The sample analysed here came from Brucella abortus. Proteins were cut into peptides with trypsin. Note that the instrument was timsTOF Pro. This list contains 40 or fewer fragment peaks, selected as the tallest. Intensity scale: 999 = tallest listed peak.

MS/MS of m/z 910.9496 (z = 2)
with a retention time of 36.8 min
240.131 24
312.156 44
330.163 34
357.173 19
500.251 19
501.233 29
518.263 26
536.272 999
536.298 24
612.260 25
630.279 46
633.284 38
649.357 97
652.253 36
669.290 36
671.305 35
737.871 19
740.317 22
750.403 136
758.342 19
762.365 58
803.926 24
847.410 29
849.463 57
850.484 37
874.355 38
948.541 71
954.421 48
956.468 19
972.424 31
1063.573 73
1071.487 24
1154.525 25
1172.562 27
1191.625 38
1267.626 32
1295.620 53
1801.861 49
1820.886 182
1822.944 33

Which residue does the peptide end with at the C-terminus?
K, lysine.

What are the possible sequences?
#1 ESLANDGADVVTIPYEK	99%

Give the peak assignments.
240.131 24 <?>
312.156 44 <b3-18>
330.163 34 <b3>
357.173 19 <?>
500.251 19 <?>
501.233 29 <?>
518.263 26 <y4-18>
536.272 999 <y4>
536.298 24 <?>
612.260 25 <b6-18>
630.279 46 <b6>
633.284 38 <?>
649.357 97 <y5>
652.253 36 <?>
669.290 36 <b7-18>
671.305 35 <?>
737.871 19 <y14-17^2+>
740.317 22 <b8-18>
750.403 136 <y6>
758.342 19 <b8>
762.365 58 <?>
803.926 24 <?>
847.410 29 <?>
849.463 57 <y7>
850.484 37 <?>
874.355 38 <?>
948.541 71 <y8>
954.421 48 <b10-18>
956.468 19 <?>
972.424 31 <b10>
1063.573 73 <y9>
1071.487 24 <b11>
1154.525 25 <b12-18>
1172.562 27 <b12>
1191.625 38 <y11>
1267.626 32 <b13-18>
1295.620 53 <?>
1801.861 49 <?>
1820.886 182 <p>
1822.944 33 <?>

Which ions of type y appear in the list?
y4, y5, y6, y7, y8, y9 and y11.

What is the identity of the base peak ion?
Peak m/z 536.272 -> y4: the last 4 residues (PYEK), charge 1+.

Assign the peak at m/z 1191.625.
m/z 1191.625 is due to y11, that is, the last 11 residues (GADVVTIPYEK), charge 1+.

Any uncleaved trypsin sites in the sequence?
The peptide contains none.